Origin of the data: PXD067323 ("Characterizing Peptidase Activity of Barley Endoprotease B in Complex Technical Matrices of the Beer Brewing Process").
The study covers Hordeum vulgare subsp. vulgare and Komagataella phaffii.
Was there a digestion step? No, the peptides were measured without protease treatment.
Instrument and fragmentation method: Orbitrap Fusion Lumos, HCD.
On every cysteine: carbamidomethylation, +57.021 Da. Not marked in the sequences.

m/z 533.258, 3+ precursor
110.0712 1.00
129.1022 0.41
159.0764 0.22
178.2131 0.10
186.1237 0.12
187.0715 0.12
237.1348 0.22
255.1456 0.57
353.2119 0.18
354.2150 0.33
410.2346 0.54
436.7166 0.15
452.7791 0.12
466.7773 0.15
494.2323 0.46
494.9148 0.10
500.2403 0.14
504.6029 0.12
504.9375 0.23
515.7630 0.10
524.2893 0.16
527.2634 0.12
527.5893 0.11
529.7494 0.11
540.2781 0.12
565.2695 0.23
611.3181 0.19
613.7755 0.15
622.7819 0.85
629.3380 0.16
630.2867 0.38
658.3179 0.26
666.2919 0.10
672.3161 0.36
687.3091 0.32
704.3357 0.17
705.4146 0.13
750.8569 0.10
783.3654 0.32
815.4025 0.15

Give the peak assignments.
ion	m/z
imm(H)	110.0712
a(2)	159.0764
int GK	186.1237
b(2)	187.0715
y(2)-H2O	237.1348
y(2)	255.1456
y(3)	354.2150
b(9)²⁺	436.7166
b(10)²⁺	494.2323
y(15)³⁺	494.9148
p-NH3³⁺	527.5893
b(11)²⁺	529.7494
y(5)	540.2781
b(12)²⁺	565.2695
y(6)	611.3181
b(13)-H2O²⁺	613.7755
b(13)²⁺	622.7819
b(6)	630.2867
b(14)²⁺	672.3161
b(7)	687.3091
y(8)	783.3654
b(8)	815.4025

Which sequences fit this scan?
DASRAEGKGDAADVHV
Chance of being right: 99%